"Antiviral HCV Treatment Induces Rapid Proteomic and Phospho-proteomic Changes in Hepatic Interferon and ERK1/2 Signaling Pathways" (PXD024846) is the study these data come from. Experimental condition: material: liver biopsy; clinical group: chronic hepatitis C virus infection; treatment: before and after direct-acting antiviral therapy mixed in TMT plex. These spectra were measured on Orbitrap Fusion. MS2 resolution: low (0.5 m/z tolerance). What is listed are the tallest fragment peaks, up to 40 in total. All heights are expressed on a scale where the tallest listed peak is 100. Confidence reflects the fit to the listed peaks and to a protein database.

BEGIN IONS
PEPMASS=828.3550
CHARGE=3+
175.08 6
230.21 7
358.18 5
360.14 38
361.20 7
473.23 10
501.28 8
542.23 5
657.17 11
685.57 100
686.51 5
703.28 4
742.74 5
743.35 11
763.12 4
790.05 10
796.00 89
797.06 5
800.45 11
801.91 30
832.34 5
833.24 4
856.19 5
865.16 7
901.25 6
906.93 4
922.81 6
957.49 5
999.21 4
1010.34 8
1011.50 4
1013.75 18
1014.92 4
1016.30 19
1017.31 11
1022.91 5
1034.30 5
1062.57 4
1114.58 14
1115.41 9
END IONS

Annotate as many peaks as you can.
y(1) 175.08 | b(1) 358.18 | y(3) 360.14 | y(3) M+1 361.20 | b(2) 473.23 | b(3)-H3PO4 542.23 | y(11)²⁺ or b(4)-H3PO4 657.17 | y(12)²⁺ 685.57 | y(6) 703.28 | y(13)²⁺ 743.35 | p-H3PO4³⁺ 796.00 | y(14)²⁺ 800.45 | y(7) 832.34 | y(15)²⁺ 865.16 | b(6)-H3PO4 901.25 | b(6) 999.21 | b(16)-H3PO4²⁺ 1013.75 | b(7)-H3PO4 1016.30 | b(7)-H3PO4 M+1 1017.31 | b(16)²⁺ 1062.57 | b(7) 1114.58 | b(7) M+1 1115.41

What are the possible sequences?
[TMT6plex]-QDS[Phospho]DEDDGPQRVEEVDQGR
Confidence in the match: 99%

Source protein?
Tight junction protein ZO-3 (TJP3, O95049), residues 110 to 128.

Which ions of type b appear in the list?
b1, b2, b6, b7 and b16.